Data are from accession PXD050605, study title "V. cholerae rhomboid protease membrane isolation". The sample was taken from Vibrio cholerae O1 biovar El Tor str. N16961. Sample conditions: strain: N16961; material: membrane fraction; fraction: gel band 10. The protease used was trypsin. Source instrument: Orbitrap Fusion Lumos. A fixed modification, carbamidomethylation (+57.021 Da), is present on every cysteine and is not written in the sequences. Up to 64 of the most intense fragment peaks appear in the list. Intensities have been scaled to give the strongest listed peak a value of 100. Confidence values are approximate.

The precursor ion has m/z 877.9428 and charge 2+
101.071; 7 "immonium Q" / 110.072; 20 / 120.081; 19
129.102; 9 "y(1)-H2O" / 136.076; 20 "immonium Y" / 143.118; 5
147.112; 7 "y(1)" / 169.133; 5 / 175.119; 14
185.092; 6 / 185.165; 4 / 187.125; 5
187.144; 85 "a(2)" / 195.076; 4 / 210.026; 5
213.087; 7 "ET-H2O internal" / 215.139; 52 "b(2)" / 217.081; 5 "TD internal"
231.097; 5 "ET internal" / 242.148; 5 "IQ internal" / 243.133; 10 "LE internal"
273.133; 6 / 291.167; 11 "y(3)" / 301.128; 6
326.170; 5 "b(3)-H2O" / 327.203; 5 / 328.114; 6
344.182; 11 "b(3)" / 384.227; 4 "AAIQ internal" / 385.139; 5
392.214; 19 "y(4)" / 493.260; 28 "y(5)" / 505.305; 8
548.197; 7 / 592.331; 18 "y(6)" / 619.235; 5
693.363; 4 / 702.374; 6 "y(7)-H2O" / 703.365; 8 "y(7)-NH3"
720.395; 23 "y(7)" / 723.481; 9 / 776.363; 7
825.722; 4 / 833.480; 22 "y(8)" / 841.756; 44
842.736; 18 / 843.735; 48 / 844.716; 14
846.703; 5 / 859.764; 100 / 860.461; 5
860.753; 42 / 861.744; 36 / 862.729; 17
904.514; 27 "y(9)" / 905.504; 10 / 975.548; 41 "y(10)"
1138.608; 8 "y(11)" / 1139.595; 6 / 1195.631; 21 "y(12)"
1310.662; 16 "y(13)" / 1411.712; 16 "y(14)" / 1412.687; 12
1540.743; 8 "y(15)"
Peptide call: TLETDGYAAIQVTTGSK - 99%
Mass error: -1.3 ppm
Share of listed intensity explained: 49%
From protein: Large ribosomal subunit protein uL3 (rplC, Q9KNY4)
Position in protein: 39-55
Organism: Vibrio cholerae
Measured neutral mass: 1753.871 Da
Residues whose order the peaks leave open: T1-L2, G15-S16